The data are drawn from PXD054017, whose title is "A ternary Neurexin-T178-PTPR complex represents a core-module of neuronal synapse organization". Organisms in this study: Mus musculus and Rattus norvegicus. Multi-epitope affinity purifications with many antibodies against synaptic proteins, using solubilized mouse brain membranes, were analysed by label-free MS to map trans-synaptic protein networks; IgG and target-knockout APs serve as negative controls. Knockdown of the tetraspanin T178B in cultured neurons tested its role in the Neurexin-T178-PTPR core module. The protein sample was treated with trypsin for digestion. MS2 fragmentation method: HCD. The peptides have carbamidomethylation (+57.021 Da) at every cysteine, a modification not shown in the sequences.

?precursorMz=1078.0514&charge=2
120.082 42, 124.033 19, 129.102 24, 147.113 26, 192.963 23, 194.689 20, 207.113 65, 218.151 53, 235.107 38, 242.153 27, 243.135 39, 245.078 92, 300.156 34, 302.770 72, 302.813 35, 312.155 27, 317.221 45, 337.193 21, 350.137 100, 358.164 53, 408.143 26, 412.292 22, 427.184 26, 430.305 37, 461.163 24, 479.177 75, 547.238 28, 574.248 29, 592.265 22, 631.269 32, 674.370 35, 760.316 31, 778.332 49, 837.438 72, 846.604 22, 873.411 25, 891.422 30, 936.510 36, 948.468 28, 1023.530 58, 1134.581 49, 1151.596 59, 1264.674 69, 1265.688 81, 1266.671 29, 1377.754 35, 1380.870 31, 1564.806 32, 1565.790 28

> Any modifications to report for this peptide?
The answer is no.

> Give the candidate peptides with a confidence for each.
SFDELGEIIQSVYEDLVAK (prob. 0.99)

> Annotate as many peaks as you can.
350.137 b3
245.078 int. DE
1265.688 y11 iso1
479.177 b4
837.438 y7
1264.674 y11
207.113 a2
1151.596 y10
1023.530 y9
218.151 y2
358.164 int. DEL
778.332 b7
1134.581 y10-NH3
317.221 y3
120.082 immonium F
243.135 int. EL
235.107 b2
430.305 y4
936.510 y8
674.370 y6
1377.754 y12
300.156 int. ELG
631.269 b6-H2O
760.316 b7-H2O
891.422 b8
574.248 b5-H2O
242.153 int. IQ
147.113 y1
408.143 int. YED
873.411 b8-H2O
461.163 b4-H2O
129.102 y1-H2O
412.292 y4-H2O
592.265 b5

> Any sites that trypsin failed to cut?
No, none.

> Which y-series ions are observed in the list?
y1, y2, y3, y4, y6, y7, y8, y9, y10, y11 and y12.

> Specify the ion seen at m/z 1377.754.
m/z: 1377.754 | Ion: y12 | Description: the last 12 residues (IIQSVYEDLVAK), charge 1+